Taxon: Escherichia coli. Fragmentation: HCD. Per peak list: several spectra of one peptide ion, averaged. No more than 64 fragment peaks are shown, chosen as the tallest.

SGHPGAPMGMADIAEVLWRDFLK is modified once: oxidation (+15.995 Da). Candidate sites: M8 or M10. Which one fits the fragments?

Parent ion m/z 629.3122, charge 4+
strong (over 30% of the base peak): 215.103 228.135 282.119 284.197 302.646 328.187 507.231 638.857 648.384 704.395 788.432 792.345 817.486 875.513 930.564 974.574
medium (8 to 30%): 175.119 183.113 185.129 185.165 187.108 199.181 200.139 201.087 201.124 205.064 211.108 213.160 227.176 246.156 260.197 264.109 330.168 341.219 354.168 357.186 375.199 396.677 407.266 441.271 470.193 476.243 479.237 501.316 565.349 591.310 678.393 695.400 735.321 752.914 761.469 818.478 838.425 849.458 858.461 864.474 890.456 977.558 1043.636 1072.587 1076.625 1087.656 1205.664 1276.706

Supporting ion data: b9²⁺ at 396.677, b9 at 792.345 and y15²⁺ at 890.456. Fit: M10, not M8. M10 bears the modification, and the peptide is SGHPGAPMGM[Oxidation]ADIAEVLWRDFLK.

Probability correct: 99%
Assignments: y2 at 260.20; b3-H2O at 264.11; b3 at 282.12; b7²⁺ at 302.65; b9²⁺ at 396.68; y3 at 407.27; b10²⁺ at 470.19; a6 at 479.24; b6 at 507.23; y10²⁺ at 638.86; y5 at 678.39; y11²⁺ at 695.40; b8 at 735.32; y12²⁺ at 752.91; y13²⁺ at 788.43; b9 at 792.35; y15-CH4SO²⁺ at 858.46; y6 at 864.47; y15²⁺ at 890.46; y7 at 977.56; y8 at 1076.63; y9 at 1205.66; y10 at 1276.71